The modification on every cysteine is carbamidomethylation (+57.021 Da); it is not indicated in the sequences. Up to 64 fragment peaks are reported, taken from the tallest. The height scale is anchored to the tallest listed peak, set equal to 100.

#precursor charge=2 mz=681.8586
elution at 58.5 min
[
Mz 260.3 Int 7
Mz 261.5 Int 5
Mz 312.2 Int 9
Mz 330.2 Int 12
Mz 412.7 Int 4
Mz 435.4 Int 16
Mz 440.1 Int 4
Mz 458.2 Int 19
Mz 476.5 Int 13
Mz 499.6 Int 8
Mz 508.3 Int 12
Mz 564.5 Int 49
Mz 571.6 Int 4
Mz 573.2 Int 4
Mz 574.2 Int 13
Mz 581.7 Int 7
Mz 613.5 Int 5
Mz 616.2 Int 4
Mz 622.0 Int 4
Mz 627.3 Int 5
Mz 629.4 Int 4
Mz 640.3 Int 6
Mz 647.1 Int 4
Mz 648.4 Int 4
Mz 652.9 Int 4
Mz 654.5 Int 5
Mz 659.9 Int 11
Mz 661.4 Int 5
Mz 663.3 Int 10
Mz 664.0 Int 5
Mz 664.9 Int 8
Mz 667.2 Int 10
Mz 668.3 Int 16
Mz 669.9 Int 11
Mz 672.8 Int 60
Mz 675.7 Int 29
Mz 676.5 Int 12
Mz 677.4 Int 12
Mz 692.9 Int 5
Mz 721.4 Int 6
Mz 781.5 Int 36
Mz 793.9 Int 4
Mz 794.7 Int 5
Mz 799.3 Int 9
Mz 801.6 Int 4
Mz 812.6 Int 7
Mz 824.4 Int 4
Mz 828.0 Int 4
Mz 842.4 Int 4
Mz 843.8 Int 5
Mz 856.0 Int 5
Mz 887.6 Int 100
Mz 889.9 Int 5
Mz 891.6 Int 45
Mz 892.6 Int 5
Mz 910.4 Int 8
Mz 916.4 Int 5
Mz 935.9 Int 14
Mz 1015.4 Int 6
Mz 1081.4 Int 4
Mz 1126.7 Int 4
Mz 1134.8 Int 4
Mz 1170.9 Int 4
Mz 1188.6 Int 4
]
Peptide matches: {"ESMQPLLEFLR": 0.99}
Modifications: none; Precursor error: +1.0 ppm; Matched intensity: 53%; Backbone bonds with an ion: 8 of 10; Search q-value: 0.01; Measured neutral mass: 1361.703 Da; Residues the ladder does not order: E1-S2, F9-L10
Labelled peaks:
435.4: y3
564.5: y4
677.4: y5
887.6: y7
508.3: y8(2+)
574.2: y9(2+)
476.5: b4
573.2: b5
799.3: b7
1188.6: b10
330.2: b3-18
458.2: b4-18
668.3: b6-18
781.5: b7-18
910.4: b8-18
672.8: precursor-18(2+)

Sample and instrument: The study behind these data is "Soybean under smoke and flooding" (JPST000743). Sample details: organism: Glycine max. The digesting enzyme was trypsin. The data come from LTQ Orbitrap. MS2 resolution: low (0.5 m/z tolerance).